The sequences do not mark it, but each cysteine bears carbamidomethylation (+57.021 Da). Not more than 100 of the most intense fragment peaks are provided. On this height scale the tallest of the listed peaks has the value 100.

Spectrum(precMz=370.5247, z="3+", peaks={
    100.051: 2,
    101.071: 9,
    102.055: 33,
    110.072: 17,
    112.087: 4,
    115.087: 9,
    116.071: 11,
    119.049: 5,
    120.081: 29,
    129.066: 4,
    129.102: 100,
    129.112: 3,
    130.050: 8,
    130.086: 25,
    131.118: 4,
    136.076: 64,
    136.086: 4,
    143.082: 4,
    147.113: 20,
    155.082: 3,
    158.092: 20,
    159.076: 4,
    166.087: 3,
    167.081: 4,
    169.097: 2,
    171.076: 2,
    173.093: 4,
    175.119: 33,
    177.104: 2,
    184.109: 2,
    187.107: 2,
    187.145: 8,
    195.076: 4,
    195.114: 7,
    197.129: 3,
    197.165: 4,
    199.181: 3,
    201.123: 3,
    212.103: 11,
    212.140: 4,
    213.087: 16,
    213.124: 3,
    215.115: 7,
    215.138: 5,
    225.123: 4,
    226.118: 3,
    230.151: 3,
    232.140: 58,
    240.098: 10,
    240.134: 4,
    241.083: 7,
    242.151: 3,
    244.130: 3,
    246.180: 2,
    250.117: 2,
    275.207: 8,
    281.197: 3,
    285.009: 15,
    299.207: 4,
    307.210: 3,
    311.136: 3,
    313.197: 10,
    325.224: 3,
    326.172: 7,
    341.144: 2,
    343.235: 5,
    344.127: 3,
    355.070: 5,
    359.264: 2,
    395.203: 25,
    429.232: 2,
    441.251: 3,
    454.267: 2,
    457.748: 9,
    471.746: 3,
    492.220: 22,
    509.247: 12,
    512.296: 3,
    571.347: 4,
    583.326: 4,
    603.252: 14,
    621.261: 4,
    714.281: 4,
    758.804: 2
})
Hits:
- KTLEENYGR | firm
Formula: C47H76N14O17
Monoisotopic mass: 1108.5513 Da
Precursor error: +0.9 ppm
Explained intensity: 39%
Cleavages seen: 6 of 8
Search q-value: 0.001
From protein: Farnesyl pyrophosphate synthase (fpp, Q92250)
Position in protein: 276-284
Organism: Neurospora crassa
Order taken from the database: K1-T2
Annotation: {"102.055": "immonium E", "112.087": "immonium R-17", "129.112": "immonium R", "136.076": "immonium Y", "158.092": "y1-17", "175.119": "y1", "212.140": "b2-18", "213.124": "b2-17", "215.115": "y2-17", "230.151": "b2", "232.140": "y2", "311.136": "y5-17(2+)", "325.224": "b3-18", "343.235": "b3", "395.203": "y3", "454.267": "b4-18", "492.220": "y4-17", "509.247": "y4", "621.261": "y5-17"}

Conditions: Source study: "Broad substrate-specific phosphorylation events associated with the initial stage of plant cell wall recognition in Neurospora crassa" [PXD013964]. Sample from Neurospora crassa. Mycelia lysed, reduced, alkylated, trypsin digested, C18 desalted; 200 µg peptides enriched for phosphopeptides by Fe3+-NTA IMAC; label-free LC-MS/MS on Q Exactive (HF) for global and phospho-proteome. Digestion of the proteins employed trypsin.